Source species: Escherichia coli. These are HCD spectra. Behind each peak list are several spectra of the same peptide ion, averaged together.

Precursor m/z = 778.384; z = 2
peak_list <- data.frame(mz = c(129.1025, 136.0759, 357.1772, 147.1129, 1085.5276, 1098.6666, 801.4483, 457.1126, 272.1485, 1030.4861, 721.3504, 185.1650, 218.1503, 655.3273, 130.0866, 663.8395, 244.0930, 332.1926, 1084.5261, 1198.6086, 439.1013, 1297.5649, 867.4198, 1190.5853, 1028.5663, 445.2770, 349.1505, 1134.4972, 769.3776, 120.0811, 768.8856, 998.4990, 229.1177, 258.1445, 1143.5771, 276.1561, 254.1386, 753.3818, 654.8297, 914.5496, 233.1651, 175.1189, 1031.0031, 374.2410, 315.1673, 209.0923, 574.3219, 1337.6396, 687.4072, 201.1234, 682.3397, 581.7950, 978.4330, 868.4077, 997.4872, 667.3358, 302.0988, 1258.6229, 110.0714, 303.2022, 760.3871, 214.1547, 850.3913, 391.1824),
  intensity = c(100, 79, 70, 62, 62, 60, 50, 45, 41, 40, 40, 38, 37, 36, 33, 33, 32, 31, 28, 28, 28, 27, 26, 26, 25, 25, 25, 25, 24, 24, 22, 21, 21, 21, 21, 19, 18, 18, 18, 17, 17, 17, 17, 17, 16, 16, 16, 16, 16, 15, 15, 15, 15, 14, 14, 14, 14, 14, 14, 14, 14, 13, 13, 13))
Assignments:
mz,ion
147.11,y1
303.20,y3
374.24,y4
445.28,y5
574.32,y6
687.41,y7
801.45,y8
914.55,y9
1028.57,y10
1143.58,y11
1258.62,y12
129.10,y1-H2O
130.09,y1-NH3
209.09,b2-H2O
769.38,precursor-H2O^2
Likeliest peptide: EPAN(+0.98)DNINLEAAGVK, 0.98
Monoisotopic mass: 1554.7526 Da | Backbone bonds with an ion: 11 of 14 | From protein: Glutathione reductase (gor, P06715) | Residues: 264-278 | Organism: Escherichia coli